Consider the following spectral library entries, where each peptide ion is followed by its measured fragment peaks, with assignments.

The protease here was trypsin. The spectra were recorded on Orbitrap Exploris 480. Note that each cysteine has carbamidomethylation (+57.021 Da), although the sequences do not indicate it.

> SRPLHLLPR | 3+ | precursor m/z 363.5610
110.071	999	immonium H
120.065	51	?
120.081	258	?
123.011	113	?
129.102	174	?
130.050	52	?
130.086	69	?
136.076	164	?
143.118	53	?
147.113	78	?
171.113	80	?
173.129	69	?
175.119	344	y1
197.130	81	?
199.108	71	?
199.181	52	?
215.139	294	?
225.632	91	?
229.617	78	?
238.622	147	?
239.112	62	?
242.150	72	?
244.141	43	b2
251.103	45	?
251.150	68	?
255.145	87	y2-NH3
263.139	181	?
272.172	219	y2
288.203	109	?
305.136	86	?
319.111	62	?
323.147	42	?
346.179	111	?
349.162	53	?
359.241	97	?
367.172	80	?
385.256	232	y3
389.254	51	?
395.167	45	?
399.235	157	?
422.263	44	?
426.281	211	a4
450.257	167	?
453.220	64	?
454.277	404	b4
474.238	85	?
476.237	73	?
498.339	525	y4
504.232	253	?
512.319	224	?
529.309	94	?
533.330	99	?
563.342	663	a5
569.332	154	?
591.336	549	b5
601.367	60	?
616.365	92	?
635.398	168	y5
658.388	115	?
674.337	260	?
697.447	215	?
745.375	206	?
975.549	548	?
1088.668	250	precursor
Match confidence: 99%

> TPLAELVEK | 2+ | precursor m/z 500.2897
110.071	66	?
120.081	138	?
129.102	164	y1-H2O
131.081	76	?
136.076	113	?
144.065	87	?
147.113	148	y1
150.058	45	?
157.133	57	?
159.076	66	?
169.133	85	?
171.076	40	?
171.113	185	a2
175.119	124	?
183.149	208	?
185.129	47	?
185.164	41	?
187.144	49	?
189.087	156	?
197.129	87	?
199.071	205	?
199.108	131	b2
199.181	49	?
211.144	92	?
215.139	41	?
217.082	60	?
227.176	44	?
235.108	67	?
240.134	60	?
244.166	40	?
258.145	143	y2-H2O
259.165	87	?
276.155	100	y2
282.182	40	int. PLA
312.192	50	b3
314.099	86	?
314.171	137	int. LAE
317.176	40	?
335.705	189	?
361.198	84	?
375.224	94	y3
411.223	71	int. PLAE
413.240	57	int. AELV
425.312	48	?
427.256	44	int. LAEL
474.282	260	?
488.306	81	y4
508.285	65	?
524.308	59	int. PLAEL
567.289	38	?
573.351	182	?
576.278	45	?
617.349	165	y5
621.372	42	?
670.403	999	?
680.372	55	?
688.387	766	y6
702.367	41	?
773.450	40	?
779.439	40	?
785.429	156	?
801.470	660	y7
898.520	809	y8
999.575	48	precursor
Match confidence: 99%